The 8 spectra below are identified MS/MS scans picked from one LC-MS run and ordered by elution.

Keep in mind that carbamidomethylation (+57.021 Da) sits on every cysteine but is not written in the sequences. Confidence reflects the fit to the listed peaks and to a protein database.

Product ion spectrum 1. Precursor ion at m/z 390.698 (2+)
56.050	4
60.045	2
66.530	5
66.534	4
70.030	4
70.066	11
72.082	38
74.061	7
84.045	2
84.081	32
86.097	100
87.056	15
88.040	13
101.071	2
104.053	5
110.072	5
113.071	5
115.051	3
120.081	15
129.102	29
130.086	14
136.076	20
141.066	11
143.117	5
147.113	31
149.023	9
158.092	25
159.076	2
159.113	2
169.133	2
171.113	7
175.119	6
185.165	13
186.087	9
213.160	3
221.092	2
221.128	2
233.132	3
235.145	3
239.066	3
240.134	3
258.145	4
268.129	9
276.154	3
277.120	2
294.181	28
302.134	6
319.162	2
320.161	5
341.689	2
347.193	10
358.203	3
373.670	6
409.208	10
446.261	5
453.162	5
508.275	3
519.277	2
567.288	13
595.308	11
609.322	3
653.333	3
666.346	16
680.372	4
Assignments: 147.113: y1, 294.181: y2, 409.208: y3, 508.275: y4, 595.308: y5, 666.346: y6, 186.087: b2, 129.102: y1-H2O, 130.086: y1-NH3, 87.056: a1, 158.092: a2, 240.134: internal ASV-H2O, 258.145: internal ASV, 302.134: internal SVD, 60.045: immonium S, 72.082: immonium V, 84.081: immonium K-NH3, 88.040: immonium D, 120.081: immonium F
Top candidate: NASVDFK 99%
Formula: C34H53N9O12 | Explained intensity: 48% | Taxon: Myxococcus xanthus

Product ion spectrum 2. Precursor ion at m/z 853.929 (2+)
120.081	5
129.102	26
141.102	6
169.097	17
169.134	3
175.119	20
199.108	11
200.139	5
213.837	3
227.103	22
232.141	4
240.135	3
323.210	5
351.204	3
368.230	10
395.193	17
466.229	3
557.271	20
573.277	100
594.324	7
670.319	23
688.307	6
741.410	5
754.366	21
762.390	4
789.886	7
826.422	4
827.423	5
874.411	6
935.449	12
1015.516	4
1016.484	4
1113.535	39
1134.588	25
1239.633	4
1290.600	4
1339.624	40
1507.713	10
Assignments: 175.119: y1, 573.277: y4, 688.307: y5, 874.411: y7, 1016.484: y9, 1113.535: y10, 557.271: y10^2, 1339.624: y12, 670.319: y12^2, 1507.713: y14, 754.366: y14^2, 789.886: y15^2, 200.139: b2, 368.230: b4, 594.324: b6, 1134.588: b12, 351.204: b4-NH3, 141.102: internal AP-CO, 169.097: internal AP, 199.108: internal PE-CO, 227.103: internal PE, 240.135: internal APA, 395.193: internal PAPE, 466.229: internal PEPAA
Top candidate: KAPAPEPAASVDPWDR 99%
Formula: C76H115N21O24 | Explained intensity: 83% | Taxon: Myxococcus xanthus

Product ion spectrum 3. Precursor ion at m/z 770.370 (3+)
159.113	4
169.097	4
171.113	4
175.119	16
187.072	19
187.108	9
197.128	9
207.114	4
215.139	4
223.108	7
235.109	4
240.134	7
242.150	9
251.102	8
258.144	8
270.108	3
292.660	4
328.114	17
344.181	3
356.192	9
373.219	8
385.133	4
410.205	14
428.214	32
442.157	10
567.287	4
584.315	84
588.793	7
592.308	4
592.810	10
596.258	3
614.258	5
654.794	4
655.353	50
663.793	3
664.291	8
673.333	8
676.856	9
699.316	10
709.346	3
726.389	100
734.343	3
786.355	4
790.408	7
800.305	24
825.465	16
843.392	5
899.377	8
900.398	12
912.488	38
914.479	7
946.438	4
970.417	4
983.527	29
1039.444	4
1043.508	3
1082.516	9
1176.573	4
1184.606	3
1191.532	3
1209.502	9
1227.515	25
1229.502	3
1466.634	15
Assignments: 175.119: y1, 373.219: y3, 584.315: y5, 292.660: y5^2, 655.353: y6, 726.389: y7, 825.465: y8, 912.488: y9, 983.527: y10, 242.150: b2, 428.214: b4, 786.355: b8, 843.392: b9, 900.398: b10, 1227.515: b13, 356.192: y3-NH3, 567.287: y5-NH3, 1082.516: y23-NH3^2, 410.205: b4-H2O, 1209.502: b13-H2O, 1466.634: b16-H2O, 159.113: internal SV-CO, 169.097: internal AP, 171.113: internal LG, 187.072: internal GE, 187.108: internal SV, 240.134: internal AAP, 258.144: internal VAS, 270.108: internal GPD, 328.114: internal PDD, 385.133: internal GPDD
Top candidate: QLGEPSSSGGPDDVASVAAPNPTR 99%
Formula: C95H153N29O38 | Explained intensity: 74% | Taxon: Myxococcus xanthus

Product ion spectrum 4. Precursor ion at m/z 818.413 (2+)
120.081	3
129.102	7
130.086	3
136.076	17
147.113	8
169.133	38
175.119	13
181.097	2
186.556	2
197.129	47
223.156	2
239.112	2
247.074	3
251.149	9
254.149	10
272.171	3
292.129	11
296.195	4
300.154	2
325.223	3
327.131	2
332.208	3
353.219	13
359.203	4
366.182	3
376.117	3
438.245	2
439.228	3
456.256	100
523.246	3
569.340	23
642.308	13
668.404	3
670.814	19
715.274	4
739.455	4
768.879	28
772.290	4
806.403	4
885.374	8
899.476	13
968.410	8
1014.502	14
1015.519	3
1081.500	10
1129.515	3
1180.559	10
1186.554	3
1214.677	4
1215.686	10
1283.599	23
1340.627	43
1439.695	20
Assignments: 175.119: y1, 359.203: y3, 456.256: y4, 569.340: y5, 668.404: y6, 739.455: y7, 899.476: y8, 1014.502: y9, 1129.515: y10, 1186.554: y11, 1283.599: y12, 642.308: y12^2, 1340.627: y13, 670.814: y13^2, 1439.695: y14, 768.879: y15^2, 197.129: b2, 296.195: b3, 353.219: b4, 968.410: b10, 1180.559: b12, 438.245: y4-H2O, 439.228: y4-NH3, 169.133: a2, 325.223: a4, 254.149: internal PVG, 327.131: internal GPGD
Top candidate: VPVGPGDDCAVLPPSR 99%
Formula: C70H114N20O23S | Explained intensity: 78% | Taxon: Myxococcus xanthus

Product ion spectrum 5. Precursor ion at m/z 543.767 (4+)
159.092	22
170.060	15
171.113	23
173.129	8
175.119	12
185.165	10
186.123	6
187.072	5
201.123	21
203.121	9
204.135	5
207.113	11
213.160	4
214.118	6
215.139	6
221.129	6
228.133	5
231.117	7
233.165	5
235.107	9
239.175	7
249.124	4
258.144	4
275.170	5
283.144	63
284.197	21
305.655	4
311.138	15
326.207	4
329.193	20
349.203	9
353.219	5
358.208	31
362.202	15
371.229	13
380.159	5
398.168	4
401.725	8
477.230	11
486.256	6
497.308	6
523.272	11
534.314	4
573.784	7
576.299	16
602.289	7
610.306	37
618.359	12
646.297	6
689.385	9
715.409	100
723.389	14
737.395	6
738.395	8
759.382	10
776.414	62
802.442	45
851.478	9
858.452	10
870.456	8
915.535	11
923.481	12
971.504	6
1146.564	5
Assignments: 175.119: y1, 329.193: y3, 523.272: y5, 610.306: y6, 305.655: y6^2, 723.389: y7, 362.202: y7^2, 870.456: y8, 971.504: y9, 486.256: y9^2, 159.092: immonium W
Top candidate: WSDKGAQEGELTFISGHPGR 90%
Formula: C95H142N28O31 | Explained intensity: 18% | Taxon: Myxococcus xanthus
Probable co-eluting peptide: GLLSPGTTLAR, charge 2, m/z 543.32; its peaks: 171.113: b2, 284.197: b3, 371.229: b4, 618.359: y6, 715.409: y7, 802.442: y8

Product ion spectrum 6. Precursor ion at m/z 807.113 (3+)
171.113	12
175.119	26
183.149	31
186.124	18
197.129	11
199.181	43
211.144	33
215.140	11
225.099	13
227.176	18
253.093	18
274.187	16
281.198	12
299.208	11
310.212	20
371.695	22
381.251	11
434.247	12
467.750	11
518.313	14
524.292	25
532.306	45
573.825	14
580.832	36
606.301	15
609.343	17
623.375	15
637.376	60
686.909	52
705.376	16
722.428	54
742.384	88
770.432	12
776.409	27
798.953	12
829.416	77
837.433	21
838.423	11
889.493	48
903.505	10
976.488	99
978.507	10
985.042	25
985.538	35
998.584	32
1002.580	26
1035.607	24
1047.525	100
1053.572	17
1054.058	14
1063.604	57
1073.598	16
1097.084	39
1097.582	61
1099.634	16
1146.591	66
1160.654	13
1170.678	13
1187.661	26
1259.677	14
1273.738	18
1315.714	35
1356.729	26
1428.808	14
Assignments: 175.119: y1, 274.187: y2, 742.384: y6, 371.695: y6^2, 829.416: y7, 976.488: y8, 1047.525: y9, 1146.591: y10, 1259.677: y11, 1356.729: y12, 903.505: y16^2, 985.042: y17^2, 1053.572: y18^2, 1097.084: y19^2, 227.176: b2, 770.432: b6, 434.247: b7^2, 1063.604: b9, 532.306: b9^2, 1160.654: b10, 580.832: b10^2, 1273.738: b11, 637.376: b11^2, 686.909: b12^2, 722.428: b13^2, 199.181: a2, 1035.607: a9, 171.113: internal VA, 183.149: internal PI-CO, 197.129: internal PV, 211.144: internal PI, 225.099: internal SH, 310.212: internal VPI, 381.251: internal PIVA, 985.538: y17^2 M+1, 1097.582: y19^2 M+1
Top candidate: LLSHYRPPVPIVAFSPNQEVR 99%
Formula: C112H175N31O29 | Explained intensity: 72% | Taxon: Myxococcus xanthus

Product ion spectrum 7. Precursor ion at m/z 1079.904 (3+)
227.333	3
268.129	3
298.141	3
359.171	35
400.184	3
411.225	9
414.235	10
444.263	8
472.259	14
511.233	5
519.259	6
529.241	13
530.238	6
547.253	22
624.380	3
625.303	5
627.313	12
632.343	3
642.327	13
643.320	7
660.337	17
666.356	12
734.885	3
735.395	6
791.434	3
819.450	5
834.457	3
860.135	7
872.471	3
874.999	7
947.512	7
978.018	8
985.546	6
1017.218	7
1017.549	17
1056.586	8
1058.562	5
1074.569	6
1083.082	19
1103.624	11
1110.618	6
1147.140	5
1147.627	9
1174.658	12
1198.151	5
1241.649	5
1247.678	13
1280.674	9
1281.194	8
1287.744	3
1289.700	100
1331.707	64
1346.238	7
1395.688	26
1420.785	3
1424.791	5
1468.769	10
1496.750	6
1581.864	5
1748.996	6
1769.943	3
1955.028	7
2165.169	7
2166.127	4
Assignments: 819.450: y8, 947.512: y9, 1147.627: y11, 1331.707: y13, 666.356: y13^2, 1468.769: y14, 734.885: y14^2, 1581.864: y15, 791.434: y15^2, 1955.028: y18, 978.018: y18^2, 2165.169: y20, 1083.082: y20^2, 1147.140: y21^2, 1289.700: y24^2, 1346.238: y25^2, 1017.218: y28^3, 400.184: b4, 547.253: b5, 660.337: b6, 1769.943: b16, 1074.569: y20-NH3^2, 1280.674: y24-H2O^2, 1281.194: y24-NH3^2, 268.129: b3-H2O, 529.241: b5-H2O, 642.327: b6-H2O, 643.320: b6-NH3, 519.259: a5, 632.343: a6, 359.171: internal PNF, 414.235: internal PSTK, 472.259: internal PNFI, 1017.549: y28^3 M+1
Top candidate: TSPNFIPSTKPLPFELHPSSIQGQGAFAIR 90%
Formula: C149H229N39O42 | Explained intensity: 70% | Taxon: Myxococcus xanthus

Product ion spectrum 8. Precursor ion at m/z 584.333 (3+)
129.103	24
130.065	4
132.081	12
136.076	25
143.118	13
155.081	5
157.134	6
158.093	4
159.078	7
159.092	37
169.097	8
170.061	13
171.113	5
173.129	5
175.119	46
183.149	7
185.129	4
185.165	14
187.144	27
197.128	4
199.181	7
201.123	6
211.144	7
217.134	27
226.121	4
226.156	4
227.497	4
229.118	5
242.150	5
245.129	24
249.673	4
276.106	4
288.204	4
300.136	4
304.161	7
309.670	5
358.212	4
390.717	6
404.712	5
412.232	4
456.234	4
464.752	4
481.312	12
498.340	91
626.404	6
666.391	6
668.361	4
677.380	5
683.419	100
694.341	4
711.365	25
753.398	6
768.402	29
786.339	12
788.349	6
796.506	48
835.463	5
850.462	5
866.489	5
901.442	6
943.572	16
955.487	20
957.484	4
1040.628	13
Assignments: 175.119: y1, 288.204: y2, 498.340: y4, 249.673: y4^2, 626.404: y5, 683.419: y6, 796.506: y7, 943.572: y8, 1040.628: y9, 412.232: b3, 711.365: b6, 404.712: b7^2, 955.487: b8, 158.093: y1-NH3, 481.312: y4-NH3, 666.391: y6-NH3, 694.341: b6-NH3, 143.118: internal LG-CO, 169.097: internal PA, 171.113: internal LG, 183.149: internal PL-CO, 211.144: internal PL, 217.134: internal PF-CO, 226.121: internal QP, 226.156: internal PK, 245.129: internal PF, 300.136: internal PAM, 358.212: internal PFL, 159.092: immonium W
Top candidate: WPKPAMPFLGQPLLR 99%
Formula: C85H131N21O17S | Explained intensity: 65% | Taxon: Myxococcus xanthus

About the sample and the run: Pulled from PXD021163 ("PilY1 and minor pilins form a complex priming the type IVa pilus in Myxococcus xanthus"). This sample is of Myxococcus xanthus DK 1622 origin. Sample conditions: strain: DK1622 derivative. Digestion protease: trypsin. Recorded on Q Exactive.